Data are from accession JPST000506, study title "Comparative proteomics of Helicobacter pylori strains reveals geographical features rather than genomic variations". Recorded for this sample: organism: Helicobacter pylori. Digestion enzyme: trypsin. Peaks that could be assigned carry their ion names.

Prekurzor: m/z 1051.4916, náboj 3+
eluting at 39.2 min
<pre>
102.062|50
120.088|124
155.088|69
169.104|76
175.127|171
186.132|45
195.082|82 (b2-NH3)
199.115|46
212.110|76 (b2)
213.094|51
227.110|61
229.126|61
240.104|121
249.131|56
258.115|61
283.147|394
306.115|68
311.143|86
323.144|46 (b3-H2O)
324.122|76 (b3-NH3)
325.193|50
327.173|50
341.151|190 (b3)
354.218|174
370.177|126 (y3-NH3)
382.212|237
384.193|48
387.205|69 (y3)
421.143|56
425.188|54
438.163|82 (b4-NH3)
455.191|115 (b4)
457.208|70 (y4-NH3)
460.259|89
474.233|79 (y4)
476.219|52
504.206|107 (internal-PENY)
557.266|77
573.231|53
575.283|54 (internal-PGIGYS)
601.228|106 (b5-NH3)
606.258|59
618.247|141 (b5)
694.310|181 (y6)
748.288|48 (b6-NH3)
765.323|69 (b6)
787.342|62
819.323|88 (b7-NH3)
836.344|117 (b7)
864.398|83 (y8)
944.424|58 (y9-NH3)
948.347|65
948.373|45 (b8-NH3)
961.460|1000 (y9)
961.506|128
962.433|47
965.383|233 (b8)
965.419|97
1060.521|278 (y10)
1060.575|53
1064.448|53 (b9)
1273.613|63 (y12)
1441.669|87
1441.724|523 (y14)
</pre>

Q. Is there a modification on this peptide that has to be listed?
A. No, none.

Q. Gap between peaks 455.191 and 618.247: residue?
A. Subtraction gives 163.056, which matches the residue mass of tyrosine (Y) (163.063).

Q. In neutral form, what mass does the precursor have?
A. 3151.453 Da, the result of (m/z minus 1.00728) times 3.

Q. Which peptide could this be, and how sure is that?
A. NPENYFAEVEQAAFTPANVVPGIGYSPDR - firm, 99%

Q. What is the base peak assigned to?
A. What appears at m/z 961.460 is y9, namely the last 9 residues (PGIGYSPDR), charge 1+.

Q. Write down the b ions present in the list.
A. b2, b3, b4, b5, b6, b7, b8 and b9.